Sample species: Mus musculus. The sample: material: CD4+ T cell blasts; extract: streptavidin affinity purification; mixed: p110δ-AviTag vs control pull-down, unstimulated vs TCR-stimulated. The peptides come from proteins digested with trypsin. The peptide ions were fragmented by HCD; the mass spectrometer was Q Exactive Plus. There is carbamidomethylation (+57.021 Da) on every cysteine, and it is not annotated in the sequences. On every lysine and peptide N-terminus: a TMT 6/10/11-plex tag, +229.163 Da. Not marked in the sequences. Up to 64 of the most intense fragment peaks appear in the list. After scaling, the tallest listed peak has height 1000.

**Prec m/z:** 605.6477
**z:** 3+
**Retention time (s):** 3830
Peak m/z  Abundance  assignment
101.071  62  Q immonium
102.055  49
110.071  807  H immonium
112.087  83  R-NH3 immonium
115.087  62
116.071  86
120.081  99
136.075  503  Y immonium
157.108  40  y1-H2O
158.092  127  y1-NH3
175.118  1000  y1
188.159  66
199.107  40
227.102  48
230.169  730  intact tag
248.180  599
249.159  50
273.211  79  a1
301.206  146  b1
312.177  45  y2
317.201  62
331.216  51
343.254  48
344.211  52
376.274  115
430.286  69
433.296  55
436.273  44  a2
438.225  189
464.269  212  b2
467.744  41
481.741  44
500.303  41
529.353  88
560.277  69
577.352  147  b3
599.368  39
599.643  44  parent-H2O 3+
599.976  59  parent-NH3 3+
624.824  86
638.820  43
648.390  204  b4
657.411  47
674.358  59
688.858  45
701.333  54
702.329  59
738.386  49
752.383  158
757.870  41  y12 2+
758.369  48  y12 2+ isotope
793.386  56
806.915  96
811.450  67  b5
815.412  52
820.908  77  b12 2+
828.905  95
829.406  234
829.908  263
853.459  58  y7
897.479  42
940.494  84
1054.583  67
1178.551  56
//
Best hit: AYIAYELNSVQHR with a sodium ion in place of a proton (+21.982 Da) (unlocalised)
P(correct): 90%
Protein: Acetyl-CoA carboxylase 1 (Acaca, Q5SWU9)
Position in protein: 1156-1168
Protein's organism: Mus musculus
Neutral mass: 1813.921 Da